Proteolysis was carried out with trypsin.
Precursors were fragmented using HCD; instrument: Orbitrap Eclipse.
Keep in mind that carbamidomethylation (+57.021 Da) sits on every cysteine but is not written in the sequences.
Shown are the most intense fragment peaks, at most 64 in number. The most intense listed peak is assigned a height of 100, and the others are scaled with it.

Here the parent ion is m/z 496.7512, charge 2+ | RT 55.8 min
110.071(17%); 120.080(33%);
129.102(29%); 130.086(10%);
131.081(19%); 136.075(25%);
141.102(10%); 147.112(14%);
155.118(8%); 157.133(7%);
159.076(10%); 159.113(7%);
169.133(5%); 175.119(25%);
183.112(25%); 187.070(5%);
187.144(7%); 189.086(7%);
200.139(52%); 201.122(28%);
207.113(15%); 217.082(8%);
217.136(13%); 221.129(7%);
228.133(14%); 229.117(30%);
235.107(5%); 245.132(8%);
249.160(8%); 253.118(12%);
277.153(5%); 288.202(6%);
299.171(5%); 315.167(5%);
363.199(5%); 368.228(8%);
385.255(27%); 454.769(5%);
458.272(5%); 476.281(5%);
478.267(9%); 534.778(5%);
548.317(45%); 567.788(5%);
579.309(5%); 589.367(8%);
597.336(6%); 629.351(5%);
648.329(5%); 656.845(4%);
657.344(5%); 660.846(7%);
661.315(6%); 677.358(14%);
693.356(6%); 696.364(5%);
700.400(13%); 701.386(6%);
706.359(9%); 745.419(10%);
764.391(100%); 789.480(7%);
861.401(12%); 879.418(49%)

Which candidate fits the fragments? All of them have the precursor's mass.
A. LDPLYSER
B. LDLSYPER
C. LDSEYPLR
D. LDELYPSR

Result: C, LDSEYPLR. Match counts for b and y ions: 4 for A, 4 for B, 8 for C and 4 for D.

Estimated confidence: confident, 99%
Peak labels: 175.119 -> y1, 288.202 -> y2, 385.255 -> y3, 548.317 -> y4, 677.358 -> y5, 764.391 -> y6, 879.418 -> y7, 229.117 -> b2, 368.228 -> y3-17, 861.401 -> y7-18, 201.122 -> a2, 189.086 -> int(SE-28), 217.082 -> int(SE), 136.075 -> immonium Y